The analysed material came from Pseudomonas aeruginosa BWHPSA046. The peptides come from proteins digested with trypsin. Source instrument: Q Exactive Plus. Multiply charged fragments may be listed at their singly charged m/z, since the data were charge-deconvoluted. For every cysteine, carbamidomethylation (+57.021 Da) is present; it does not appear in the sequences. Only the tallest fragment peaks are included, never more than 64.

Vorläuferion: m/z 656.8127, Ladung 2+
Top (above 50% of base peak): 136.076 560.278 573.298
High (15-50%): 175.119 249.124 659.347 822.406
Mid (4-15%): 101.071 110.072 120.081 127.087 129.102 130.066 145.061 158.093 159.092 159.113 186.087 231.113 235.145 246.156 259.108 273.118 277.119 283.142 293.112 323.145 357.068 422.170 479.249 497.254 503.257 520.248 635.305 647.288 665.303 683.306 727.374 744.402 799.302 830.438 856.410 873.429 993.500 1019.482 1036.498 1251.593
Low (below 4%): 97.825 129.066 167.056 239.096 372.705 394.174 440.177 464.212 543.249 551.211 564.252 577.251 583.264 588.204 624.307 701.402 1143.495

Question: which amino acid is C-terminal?
Arginine [R].

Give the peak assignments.
- 120.081: imm F
- 136.076: imm Y
- 158.093: y1-NH3+
- 175.119: y1+
- 249.124: a2+
- 259.108: b2-H2O+
- 277.119: b2+
- 293.112: internal-YE
- 372.705: y6++
- 422.170: b3-H2O+
- 440.177: b3+
- 464.212: internal-YEK(+43.01)
- 551.211: b4-H2O+
- 573.298: y5+
- 727.374: y6-NH3+
- 744.402: y6+
- 856.410: y7-NH3+
- 873.429: y7+
- 1019.482: y8-NH3+
- 1036.498: y8+

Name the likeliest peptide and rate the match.
EFYEK(+43.01)PTAER, 0.90

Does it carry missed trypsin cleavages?
It has none.